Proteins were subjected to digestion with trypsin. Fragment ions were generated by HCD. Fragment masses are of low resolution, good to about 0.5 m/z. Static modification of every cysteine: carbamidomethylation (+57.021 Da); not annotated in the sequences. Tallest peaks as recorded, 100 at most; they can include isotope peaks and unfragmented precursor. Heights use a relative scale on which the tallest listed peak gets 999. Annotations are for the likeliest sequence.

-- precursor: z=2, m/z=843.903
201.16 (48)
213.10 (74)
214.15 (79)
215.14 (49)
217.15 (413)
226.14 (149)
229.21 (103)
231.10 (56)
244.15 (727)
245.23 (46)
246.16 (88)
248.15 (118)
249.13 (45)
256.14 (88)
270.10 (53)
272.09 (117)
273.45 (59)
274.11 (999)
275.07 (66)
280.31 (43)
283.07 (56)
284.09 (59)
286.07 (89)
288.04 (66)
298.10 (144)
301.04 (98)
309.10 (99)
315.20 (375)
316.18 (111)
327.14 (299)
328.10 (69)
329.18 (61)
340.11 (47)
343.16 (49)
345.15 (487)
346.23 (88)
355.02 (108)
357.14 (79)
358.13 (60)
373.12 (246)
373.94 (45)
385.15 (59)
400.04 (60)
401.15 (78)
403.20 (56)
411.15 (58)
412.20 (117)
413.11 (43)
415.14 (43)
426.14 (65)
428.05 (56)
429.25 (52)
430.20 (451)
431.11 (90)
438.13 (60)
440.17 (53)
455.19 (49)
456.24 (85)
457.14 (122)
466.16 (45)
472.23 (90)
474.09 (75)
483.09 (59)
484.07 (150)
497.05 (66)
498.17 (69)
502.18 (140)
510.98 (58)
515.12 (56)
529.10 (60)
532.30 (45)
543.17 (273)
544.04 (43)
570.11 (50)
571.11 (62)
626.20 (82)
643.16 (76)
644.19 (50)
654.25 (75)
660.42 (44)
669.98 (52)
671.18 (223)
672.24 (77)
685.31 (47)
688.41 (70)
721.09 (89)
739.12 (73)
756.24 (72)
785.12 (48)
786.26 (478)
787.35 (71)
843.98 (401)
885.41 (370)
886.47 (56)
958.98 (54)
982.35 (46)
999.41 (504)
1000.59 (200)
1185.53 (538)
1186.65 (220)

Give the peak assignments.
b2: 217.15
y2-H2O: 226.14
y2: 244.15
a3: 246.16
b3-H2O: 256.14
b3: 274.11
y3-NH3: 298.10
y3: 315.20
a4: 345.15
b4-H2O: 355.02
b4: 373.12
b4 M+1: 373.94
y4-H2O: 412.20
y4: 430.20
y4 M+1: 431.11
a5: 474.09
b5-H2O: 484.07
b5: 502.18
y5: 543.17
y5 M+1: 544.04
y6 or b6-NH3: 671.18
y7: 786.26
y7 M+1: 787.35
y8: 885.41
y8 M+1: 886.47
y9: 999.41
y9 M+1: 1000.59
y10: 1185.53
y10 M+1: 1186.65

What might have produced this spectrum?
TDGVEWNVDQIDAPK (99%)

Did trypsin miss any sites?
There are none.

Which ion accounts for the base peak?
The annotation at m/z 274.11 is b3, which stands for the first 3 residues (TDG), charge 1+.

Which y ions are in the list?
y2, y3, y4, y5, y7, y8, y9 and y10.

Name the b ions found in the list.
b2, b3, b4 and b5.